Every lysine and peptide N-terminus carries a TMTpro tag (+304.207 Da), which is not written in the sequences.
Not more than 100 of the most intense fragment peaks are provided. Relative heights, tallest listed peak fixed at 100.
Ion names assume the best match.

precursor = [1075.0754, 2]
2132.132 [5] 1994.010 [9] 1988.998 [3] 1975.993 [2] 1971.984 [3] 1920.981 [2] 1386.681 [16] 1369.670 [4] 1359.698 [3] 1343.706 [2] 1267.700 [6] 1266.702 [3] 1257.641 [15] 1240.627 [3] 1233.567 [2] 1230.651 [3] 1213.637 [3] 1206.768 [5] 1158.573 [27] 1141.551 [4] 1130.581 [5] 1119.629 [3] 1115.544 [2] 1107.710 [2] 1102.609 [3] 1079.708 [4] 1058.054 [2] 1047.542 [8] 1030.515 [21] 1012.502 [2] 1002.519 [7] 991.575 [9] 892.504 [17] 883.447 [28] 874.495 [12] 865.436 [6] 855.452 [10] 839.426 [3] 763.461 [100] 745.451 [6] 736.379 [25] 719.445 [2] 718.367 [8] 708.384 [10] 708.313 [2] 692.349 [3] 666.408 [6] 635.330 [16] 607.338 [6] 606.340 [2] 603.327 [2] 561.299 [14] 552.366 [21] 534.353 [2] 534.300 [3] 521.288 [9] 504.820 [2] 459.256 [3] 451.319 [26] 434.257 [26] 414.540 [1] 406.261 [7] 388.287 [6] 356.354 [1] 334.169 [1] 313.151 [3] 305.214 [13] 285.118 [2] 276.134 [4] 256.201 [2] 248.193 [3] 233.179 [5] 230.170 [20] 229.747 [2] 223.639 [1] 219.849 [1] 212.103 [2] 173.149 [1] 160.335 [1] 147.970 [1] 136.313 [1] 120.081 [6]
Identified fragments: 120.081 -> Imm-F | 212.103 -> PN internal | 276.134 -> FQ internal | 305.214 -> whole tag | 313.151 -> PNT internal | 406.261 -> a1 | 434.257 -> b1 | 451.319 -> y1 | 521.288 -> b2 | 534.353 -> y2-H2O | 552.366 -> y2 | 607.338 -> a3 | 635.330 -> b3 | 666.408 -> y3 | 708.384 -> a4 | 718.367 -> b4-H2O | 736.379 -> b4 | 745.451 -> y4-H2O | 763.461 -> y4 | 855.452 -> a5 | 865.436 -> b5-H2O | 874.495 -> y5-H2O | 883.447 -> b5 | 892.504 -> y5 | 991.575 -> y6 | 1002.519 -> a6 | 1012.502 -> b6-H2O | 1030.515 -> b6 | 1102.609 -> y7-NH3 | 1119.629 -> y7 | 1130.581 -> a7 | 1141.551 -> b7-NH3 | 1158.573 -> b7 | 1257.641 -> b8 | 1266.702 -> y8 | 1386.681 -> b9
Candidates, best first: {"ESNTFFQVEPNTK": "very strong"}
Mods: only the fixed ones; Formula: C84[13C]14H151N19[15N]4O30; Monoisotopic mass: 2148.1348 Da; Precursor error: +0.7 ppm; Share of listed intensity explained: 75%; Bond coverage: 12 of 12; Protein's organism: Mus musculus; Measured neutral mass: 2148.136 Da

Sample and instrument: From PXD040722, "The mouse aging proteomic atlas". Species sampled: Mus musculus. Experimental condition: strain: C57BL/6J; genotype: wild type; mixed in run: ages 6, 15, 24 and 30 months. The proteins were cleaved with trypsin. Mass spectrometer: Orbitrap Fusion Lumos.